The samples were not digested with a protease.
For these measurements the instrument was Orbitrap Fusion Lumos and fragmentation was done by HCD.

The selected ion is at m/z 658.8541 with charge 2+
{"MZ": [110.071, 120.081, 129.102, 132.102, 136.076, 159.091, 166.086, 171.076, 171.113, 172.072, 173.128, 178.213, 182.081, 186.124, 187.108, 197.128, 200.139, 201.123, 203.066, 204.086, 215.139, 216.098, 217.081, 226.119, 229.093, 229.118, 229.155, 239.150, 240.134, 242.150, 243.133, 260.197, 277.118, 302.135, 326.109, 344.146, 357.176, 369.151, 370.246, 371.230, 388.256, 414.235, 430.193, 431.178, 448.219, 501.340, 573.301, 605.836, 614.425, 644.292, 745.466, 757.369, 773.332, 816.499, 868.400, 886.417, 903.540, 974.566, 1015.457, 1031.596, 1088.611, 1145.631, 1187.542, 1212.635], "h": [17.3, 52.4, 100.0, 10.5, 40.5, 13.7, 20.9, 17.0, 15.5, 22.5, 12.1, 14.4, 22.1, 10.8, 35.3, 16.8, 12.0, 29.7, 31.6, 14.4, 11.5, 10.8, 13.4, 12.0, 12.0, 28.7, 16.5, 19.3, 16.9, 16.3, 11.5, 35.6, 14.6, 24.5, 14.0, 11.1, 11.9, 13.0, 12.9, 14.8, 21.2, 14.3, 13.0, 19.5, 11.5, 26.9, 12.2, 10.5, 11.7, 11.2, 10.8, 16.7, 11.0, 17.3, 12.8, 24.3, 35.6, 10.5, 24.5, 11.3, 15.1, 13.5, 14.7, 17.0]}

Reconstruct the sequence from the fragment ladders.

Precursor at m/z 658.8541 and 2+, hence neutral mass 1315.694 Da.

The y series is read from the C-terminus and starts from water plus a proton (19.018):
y1 132.102: +113.084 = L/I
y2 260.197: +128.095 = K
y3 388.256: +128.059 = Q
y4 501.340: +113.084 = L/I
y5 614.425: +113.085 = L/I
y6 745.466: +131.041 = M
y7 816.499: +71.033 = A
y8 903.540: +87.041 = S
y9 974.566: +71.026 = A
y10 1031.596: +57.030 = G
y11 1088.611: +57.015 = G
y12 1145.631: +57.020 = G
Beyond the last y ion, up to the whole peptide (MH+): 171.07 = a gap that may be G + N (this step gives no order)

From the N-terminus, the b series, with one proton (1.007) as its origin:
b2 172.072: +171.065 = a gap that may be G + N (this step gives no order)
b3 229.093: +57.021 = G

These singly charged ions give only part of the sequence: [171.065]GGGASAMLLQKL. Any L could be I.

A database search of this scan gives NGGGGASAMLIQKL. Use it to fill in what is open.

Gap 171.065 -> NG (171.064)
Total: 1315.692 Da calculated, 1315.694 Da from the precursor.

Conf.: 99%
Matched peaks: 132.102 y1+ | 172.072 b2+ | 216.098 int(GAS) | 229.093 b3+ | 260.197 y2+ | 326.109 b5-NH3+ | 370.246 y3-H2O+ | 371.230 y3-NH3+ | 388.256 y3+ | 501.340 y4+ | 614.425 y5+ | 745.466 y6+ | 816.499 y7+ | 903.540 y8+ | 974.566 y9+ | 1031.596 y10+ | 1088.611 y11+ | 1145.631 y12+